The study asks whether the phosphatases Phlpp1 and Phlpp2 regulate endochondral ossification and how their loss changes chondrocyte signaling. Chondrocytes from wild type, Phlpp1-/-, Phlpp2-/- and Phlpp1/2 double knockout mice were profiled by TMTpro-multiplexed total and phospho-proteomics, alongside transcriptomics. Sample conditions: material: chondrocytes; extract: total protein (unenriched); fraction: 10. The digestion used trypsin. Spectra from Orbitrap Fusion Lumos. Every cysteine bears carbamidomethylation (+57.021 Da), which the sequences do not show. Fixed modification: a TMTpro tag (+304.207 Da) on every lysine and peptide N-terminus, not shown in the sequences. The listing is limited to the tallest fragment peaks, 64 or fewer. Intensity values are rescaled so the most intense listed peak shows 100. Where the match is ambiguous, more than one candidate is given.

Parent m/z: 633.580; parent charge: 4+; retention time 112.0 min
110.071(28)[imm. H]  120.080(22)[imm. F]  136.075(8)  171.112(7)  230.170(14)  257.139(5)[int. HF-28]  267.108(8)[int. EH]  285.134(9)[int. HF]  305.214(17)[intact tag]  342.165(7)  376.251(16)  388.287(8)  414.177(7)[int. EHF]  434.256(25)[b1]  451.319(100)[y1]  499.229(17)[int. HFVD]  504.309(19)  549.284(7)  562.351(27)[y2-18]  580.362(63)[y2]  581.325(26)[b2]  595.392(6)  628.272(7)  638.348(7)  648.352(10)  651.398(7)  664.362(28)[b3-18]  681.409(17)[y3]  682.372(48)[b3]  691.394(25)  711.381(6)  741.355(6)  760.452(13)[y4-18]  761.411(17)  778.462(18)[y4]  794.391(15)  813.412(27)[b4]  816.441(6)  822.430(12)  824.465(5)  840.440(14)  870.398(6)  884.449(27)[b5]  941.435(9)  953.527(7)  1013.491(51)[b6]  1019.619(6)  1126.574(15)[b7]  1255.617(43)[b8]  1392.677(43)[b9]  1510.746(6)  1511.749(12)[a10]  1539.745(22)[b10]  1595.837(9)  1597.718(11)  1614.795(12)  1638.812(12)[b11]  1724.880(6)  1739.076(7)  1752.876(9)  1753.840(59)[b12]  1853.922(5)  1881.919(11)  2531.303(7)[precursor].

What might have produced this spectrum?
EFTMAEIEHFVDPTEK (high)

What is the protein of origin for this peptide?
Glycine--tRNA ligase (Gars1, Q9CZD3), residues 335 to 350.